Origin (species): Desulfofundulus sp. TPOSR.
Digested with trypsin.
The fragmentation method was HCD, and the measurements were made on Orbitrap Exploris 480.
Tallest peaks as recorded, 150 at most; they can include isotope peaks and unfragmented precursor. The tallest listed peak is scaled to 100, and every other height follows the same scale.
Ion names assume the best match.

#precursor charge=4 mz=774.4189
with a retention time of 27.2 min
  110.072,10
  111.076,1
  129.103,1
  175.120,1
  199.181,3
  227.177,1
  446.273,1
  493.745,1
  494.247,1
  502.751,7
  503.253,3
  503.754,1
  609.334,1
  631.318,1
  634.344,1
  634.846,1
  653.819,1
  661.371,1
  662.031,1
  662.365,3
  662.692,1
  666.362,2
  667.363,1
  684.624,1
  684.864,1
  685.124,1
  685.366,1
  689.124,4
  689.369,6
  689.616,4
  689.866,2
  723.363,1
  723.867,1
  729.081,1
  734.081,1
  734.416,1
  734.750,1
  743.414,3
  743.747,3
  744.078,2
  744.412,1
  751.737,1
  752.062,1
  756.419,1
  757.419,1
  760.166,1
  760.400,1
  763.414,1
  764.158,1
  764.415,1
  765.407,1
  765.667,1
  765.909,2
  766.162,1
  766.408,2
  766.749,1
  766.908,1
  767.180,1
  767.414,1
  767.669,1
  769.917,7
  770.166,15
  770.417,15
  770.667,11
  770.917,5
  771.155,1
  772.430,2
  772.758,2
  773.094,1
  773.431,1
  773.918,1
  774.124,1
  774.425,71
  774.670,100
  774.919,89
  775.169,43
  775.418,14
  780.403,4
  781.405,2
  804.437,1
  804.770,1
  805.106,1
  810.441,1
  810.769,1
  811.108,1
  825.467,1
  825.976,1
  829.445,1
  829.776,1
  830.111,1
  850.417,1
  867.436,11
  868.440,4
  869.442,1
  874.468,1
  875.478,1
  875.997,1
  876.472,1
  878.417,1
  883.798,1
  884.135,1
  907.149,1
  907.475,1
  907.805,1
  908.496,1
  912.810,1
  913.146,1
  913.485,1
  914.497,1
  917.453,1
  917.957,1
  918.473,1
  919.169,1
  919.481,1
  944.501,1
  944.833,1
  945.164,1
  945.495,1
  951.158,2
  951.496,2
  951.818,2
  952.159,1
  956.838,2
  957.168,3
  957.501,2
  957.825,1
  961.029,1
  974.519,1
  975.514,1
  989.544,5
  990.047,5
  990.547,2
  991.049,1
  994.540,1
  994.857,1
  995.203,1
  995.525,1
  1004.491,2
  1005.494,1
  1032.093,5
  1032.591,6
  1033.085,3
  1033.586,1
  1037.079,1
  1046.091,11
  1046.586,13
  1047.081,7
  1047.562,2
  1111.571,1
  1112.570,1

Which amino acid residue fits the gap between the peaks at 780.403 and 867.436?
The two peaks differ by 87.033; this matches serine (S), residue mass 87.032.

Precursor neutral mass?
With 1.00728 as the proton mass, (m/z − 1.00728) × 4 = 3093.646 Da.

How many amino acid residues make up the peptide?
Length: 30 residues.

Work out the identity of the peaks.
175.120  y1 +R
446.273  y4 +SLA
609.334  y5 +Y
666.362  y6 +G
780.403  y7 +N
867.436  y8 +S
1004.491  y9 +H
502.751  y9^2+
631.318  y12^2+ +SGL
723.363  y14^2+ +PS
662.031  y19^3+
751.737  y22^3+ +PGD
918.473  y27^3+
689.124  y27^4+
956.838  y28^3+ +D
994.540  y29^3+ +I
227.177  b2 +II
1111.571  b11
634.344  b12^2+ +R
825.467  b16^2+
961.029  b19^2+ +PSS
989.544  b20^2+ +G
1046.091  b21^2+ +L
743.414  b22^3+ +H
772.430  b23^3+ +S
810.441  b24^3+ +N
829.445  b25^3+ +G
883.798  b26^3+ +Y
912.810  b27^3+ +S
850.417  y8-17
493.745  y9-18^2+
494.247  y9-17^2+
908.496  b18-18^2+
1037.079  b21-18^2+
199.181  a2
769.917  parent-18^4+
770.166  parent-17^4+
110.072  Imm-H
111.076  Imm-H M+1
503.253  y9^2+ M+1
503.754  y9^2+ M+2
634.846  b12^2+ M+1
662.365  y19^3+ M+1
667.363  y6 M+1
689.369  y27^4+ M+1
689.616  y27^4+ M+2
689.866  y27^4+ M+3
723.867  y14^2+ M+1
743.747  b22^3+ M+1
744.078  b22^3+ M+2
744.412  b22^3+ M+3
770.417  parent-17^4+ M+1
770.667  parent-17^4+ M+2
770.917  parent-17^4+ M+3
772.758  b23^3+ M+1
773.094  b23^3+ M+2
773.431  b23^3+ M+3
781.405  y7 M+1
810.769  b24^3+ M+1
811.108  b24^3+ M+2
825.976  b16^2+ M+1
829.776  b25^3+ M+1
830.111  b25^3+ M+2
868.440  y8 M+1
869.442  y8 M+2
884.135  b26^3+ M+1
913.146  b27^3+ M+1
913.485  b27^3+ M+2
957.168  y28^3+ M+1
957.501  y28^3+ M+2
990.047  b20^2+ M+1
990.547  b20^2+ M+2
991.049  b20^2+ M+3
1005.494  y9 M+1
1046.586  b21^2+ M+1
1047.081  b21^2+ M+2
1112.570  b11 M+1

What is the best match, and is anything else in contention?
IIDGSSIRPGDRLVGLPSSGLHSNGYSLAR 99%